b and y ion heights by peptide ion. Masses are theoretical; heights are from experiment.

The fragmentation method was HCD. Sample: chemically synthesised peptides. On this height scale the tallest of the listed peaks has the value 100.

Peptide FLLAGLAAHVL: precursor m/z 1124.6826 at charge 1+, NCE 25
- 368.229 13.2 y3
- 439.266 8.6 y4
- 502.302 1.1 b5
- 510.303 8.7 y5
- 615.386 3.5 b6
- 623.388 1.3 y6
- 680.409 6.7 y7
- 686.424 6.8 b7
- 751.446 4.1 y8
- 757.461 12.9 b8
- 864.530 3.7 y9
- 894.520 47.9 b9
- 993.588 100.0 b10

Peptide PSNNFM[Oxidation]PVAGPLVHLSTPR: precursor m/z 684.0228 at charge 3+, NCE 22
- 175.119 3.1 y1
- 185.092 7.5 b2
- 272.172 4.6 y2
- 299.135 5.5 b3
- 355.701 15.6 y6^2+
- 373.219 4.3 y3
- 405.235 5.1 y7^2+
- 413.178 11.4 b4
- 460.251 16.1 y4
- 538.814 24.5 y10^2+
- 560.246 12.8 b5
- 573.336 16.1 y5
- 574.333 18.2 y11^2+
- 623.867 2.3 y12^2+
- 672.393 100.0 y13^2+
- 707.282 28.4 b6
- 710.394 23.9 y6
- 739.366 15.9 b14^2+
- 745.911 33.9 y14^2+
- 795.909 11.6 b15^2+
- 819.445 11.7 y15^2+
- 839.424 3.4 b16^2+
- 876.467 8.9 y16^2+
- 903.403 5.7 b8
- 933.488 12.5 y17^2+
- 974.440 3.8 b9
- 977.004 6.3 y18^2+
- 1076.621 4.0 y10
- 1147.658 8.8 y11
- 1340.667 3.1 b13

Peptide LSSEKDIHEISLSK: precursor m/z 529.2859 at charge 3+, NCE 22
- 147.113 4.2 y1
- 201.123 12.3 b2
- 234.145 2.5 y2
- 288.155 0.3 b3
- 347.229 0.4 y3
- 407.227 7.2 y7^2+
- 417.198 0.9 b4
- 434.261 2.0 y4
- 455.735 12.3 b8^2+
- 463.769 100.0 y8^2+
- 520.256 11.6 b9^2+
- 521.282 2.2 y9^2+
- 545.293 1.6 b5
- 547.345 6.1 y5
- 576.798 2.7 b10^2+
- 585.330 5.6 y10^2+
- 620.314 2.5 b11^2+
- 649.851 3.5 y11^2+
- 660.320 33.5 b6
- 676.388 10.2 y6
- 676.856 1.3 b12^2+
- 693.367 35.7 y12^2+
- 720.372 4.4 b13^2+
- 736.883 29.3 y13^2+
- 773.404 1.5 b7
- 813.446 1.0 y7
- 926.531 0.3 y8
- 1039.505 0.3 b9
- 1041.557 0.3 y9
- 1152.589 0.3 b10
- 1239.622 0.3 b11

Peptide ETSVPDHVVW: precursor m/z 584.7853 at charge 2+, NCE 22
- 205.097 45.2 y1
- 231.098 10.4 b2
- 304.166 7.2 y2
- 318.130 6.1 b3
- 376.690 9.0 y6^2+
- 383.672 0.2 b7^2+
- 403.234 0.3 y3
- 417.198 7.0 b4
- 426.224 1.0 y7^2+
- 433.206 2.6 b8^2+
- 469.740 0.8 y8^2+
- 482.740 4.8 b9^2+
- 540.293 1.4 y4
- 655.320 1.4 y5
- 752.373 100.0 y6
- 766.337 0.9 b7
- 851.441 5.0 y7
- 865.405 5.6 b8
- 938.473 18.7 y8
- 964.473 28.1 b9
- 1039.521 0.7 y9

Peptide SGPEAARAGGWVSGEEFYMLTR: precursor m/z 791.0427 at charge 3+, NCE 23
- 175.119 19.0 y1
- 276.167 25.4 y2
- 520.291 30.6 y4
- 520.749 46.5 b11^2+
- 570.283 40.4 b12^2+
- 613.799 16.9 b13^2+
- 616.784 13.8 y10^2+
- 642.310 16.4 b14^2+
- 666.319 17.8 y11^2+
- 683.354 47.5 y5
- 771.353 30.9 b16^2+
- 830.423 47.4 y6
- 844.887 23.0 b17^2+
- 854.411 17.0 b10
- 926.418 15.5 b18^2+
- 929.949 18.8 y16^2+
- 959.466 50.5 y7
- 965.467 38.1 y17^2+
- 1000.986 26.3 y18^2+
- 1040.491 55.6 b11
- 1065.507 24.5 y19^2+
- 1088.508 14.4 y8
- 1139.559 44.7 b12
- 1145.530 61.8 y9
- 1232.562 100.0 y10
- 1331.630 19.9 y11

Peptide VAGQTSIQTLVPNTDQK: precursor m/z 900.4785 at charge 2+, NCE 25
- 147.113 1.1 y1
- 171.113 3.0 b2
- 228.134 0.7 b3
- 275.171 3.6 y2
- 356.193 4.9 b4
- 390.198 2.3 y3
- 457.241 4.1 b5
- 491.246 1.9 y4
- 544.273 1.9 b6
- 605.289 1.9 y5
- 657.357 4.9 b7
- 702.342 100.0 y6
- 785.415 4.0 b8
- 801.410 19.3 y7
- 815.426 1.2 y15^2+
- 886.463 2.7 b9
- 914.494 8.5 y8
- 999.547 7.4 b10
- 1015.542 12.9 y9
- 1098.615 13.9 b11
- 1143.600 13.7 y10
- 1256.684 5.2 y11
- 1343.717 8.8 y12
- 1444.764 6.0 y13

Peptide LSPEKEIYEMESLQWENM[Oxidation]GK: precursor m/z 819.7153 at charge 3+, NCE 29
- 147.113 4.0 y1
- 201.123 37.3 b2
- 204.134 16.3 y2
- 351.170 12.1 y3
- 390.671 3.1 y6^2+
- 427.219 2.2 b4
- 454.700 7.1 y7^2+
- 465.213 37.3 y4
- 511.242 6.7 y8^2+
- 545.277 7.6 b9^2+
- 554.758 2.0 y9^2+
- 555.314 2.1 b5
- 594.255 45.2 y5
- 619.280 9.0 y10^2+
- 675.318 8.3 b11^2+
- 684.356 14.6 b6
- 718.834 4.3 b12^2+
- 780.334 100.0 y6
- 797.440 16.1 b7
- 908.393 51.0 y7
- 932.445 3.3 b15^2+
- 960.504 10.4 b8
- 1015.964 2.5 y16^2+
- 1021.477 21.8 y8
- 1089.546 26.5 b9
- 1108.509 29.6 y9
- 1129.011 13.1 y18^2+
- 1237.552 17.2 y10
- 1349.629 12.0 b11
- 1368.592 4.1 y11
- 1436.661 6.3 b12
- 1549.745 4.4 b13

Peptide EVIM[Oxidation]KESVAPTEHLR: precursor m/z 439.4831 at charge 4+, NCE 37
- 175.119 51.8 y1
- 213.135 5.3 y3^2+
- 229.118 3.9 b2
- 288.203 15.8 y2
- 328.180 4.5 y5^2+
- 376.706 87.8 y6^2+
- 412.225 11.5 y7^2+
- 425.262 47.9 y3
- 554.305 51.2 y4
- 655.352 93.1 y5
- 752.405 100.0 y6
- 823.442 27.1 y7
- 1009.543 11.6 y9

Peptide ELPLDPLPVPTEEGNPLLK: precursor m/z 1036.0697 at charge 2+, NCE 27
- 147.113 2.3 y1
- 243.134 4.9 b2
- 260.197 2.1 y2
- 340.187 6.4 b3
- 453.271 5.0 b4
- 470.334 6.3 y4
- 549.295 7.4 y10^2+
- 568.298 7.9 b5
- 641.398 2.7 y6
- 647.356 17.9 y12^2+
- 665.350 2.5 b6
- 752.424 24.3 y14^2+
- 770.441 2.0 y7
- 778.435 17.6 b7
- 809.938 10.4 y15^2+
- 915.006 100.0 y17^2+
- 971.548 3.4 y18^2+
- 974.556 6.2 b9
- 1097.584 45.6 y10
- 1196.652 2.0 y11
- 1293.705 77.4 y12
- 1406.789 4.6 y13
- 1503.842 55.0 y14
- 1601.806 2.6 b15
- 1618.869 9.6 y15

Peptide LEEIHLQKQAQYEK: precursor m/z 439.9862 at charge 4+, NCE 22
- 147.113 2.4 y1
- 243.134 6.3 b2
- 311.663 1.0 b5^2+
- 368.205 0.5 b6^2+
- 372.177 0.4 b3
- 383.690 0.5 y6^2+
- 424.895 2.5 y10^3+
- 440.242 100.0 b11^3+
- 447.738 1.4 y7^2+
- 462.589 4.8 y11^3+
- 485.261 0.8 b4
- 494.596 1.7 b12^3+
- 505.604 24.4 y12^3+
- 511.767 1.4 y8^2+
- 537.611 1.9 b13^3+
- 548.618 33.2 y13^3+
- 567.277 1.4 y4
- 568.309 3.3 y9^2+
- 622.320 0.9 b5
- 636.838 4.4 y10^2+
- 638.314 1.8 y5
- 693.380 2.1 y11^2+
- 766.373 1.1 y6

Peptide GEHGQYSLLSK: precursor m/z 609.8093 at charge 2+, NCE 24
- 147.113 14.2 y1
- 187.071 5.4 b2
- 234.145 20.8 y2
- 324.130 22.4 b3
- 347.229 6.0 y3
- 381.152 5.7 b4
- 436.698 3.8 b8^2+
- 460.313 3.2 y4
- 509.210 5.4 b5
- 516.777 100.0 y9^2+
- 536.757 3.3 b10^2+
- 547.345 2.9 y5
- 581.299 7.2 y10^2+
- 672.274 4.5 b6
- 710.408 7.4 y6
- 838.467 6.4 y7
- 872.390 9.2 b8
- 895.488 25.7 y8
- 985.474 15.5 b9
- 1032.547 4.3 y9
- 1072.506 5.9 b10

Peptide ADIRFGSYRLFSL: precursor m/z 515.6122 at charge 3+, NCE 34
- 132.102 59.1 y1
- 187.071 14.6 b2
- 219.134 41.2 y2
- 228.632 1.1 b4^2+
- 300.155 0.8 b3
- 366.202 1.2 y3
- 456.257 5.9 b4
- 533.775 46.8 b9^2+
- 590.317 25.6 b10^2+
- 603.325 1.8 b5
- 623.341 29.5 y10^2+
- 635.388 7.3 y5
- 660.346 2.8 b6
- 663.851 42.5 b11^2+
- 679.883 100.0 y11^2+
- 707.367 46.6 b12^2+
- 737.396 54.7 y12^2+
- 798.451 6.6 y6
- 885.483 3.5 y7
- 910.442 2.5 b8
- 942.504 3.2 y8
- 1089.573 4.3 y9

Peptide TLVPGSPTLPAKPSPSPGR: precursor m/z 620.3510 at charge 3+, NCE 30
- 175.119 10.1 y1
- 215.139 100.0 b2
- 314.207 17.3 b3
- 349.185 5.8 y7^2+
- 497.277 6.5 y10^2+
- 513.278 6.8 y5
- 600.310 9.0 y6
- 652.870 18.9 y13^2+
- 696.386 8.7 y14^2+
- 697.363 28.8 y7
- 724.896 9.9 y15^2+
- 773.423 79.0 y16^2+
- 993.548 18.8 y10

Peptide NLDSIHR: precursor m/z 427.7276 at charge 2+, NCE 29
- 175.119 14.6 y1
- 228.134 14.5 b2
- 256.651 3.5 y4^2+
- 312.178 13.7 y2
- 314.164 2.5 y5^2+
- 343.161 3.5 b3
- 370.706 5.7 y6^2+
- 425.262 6.5 y3
- 512.294 43.6 y4
- 627.321 100.0 y5
- 740.405 5.8 y6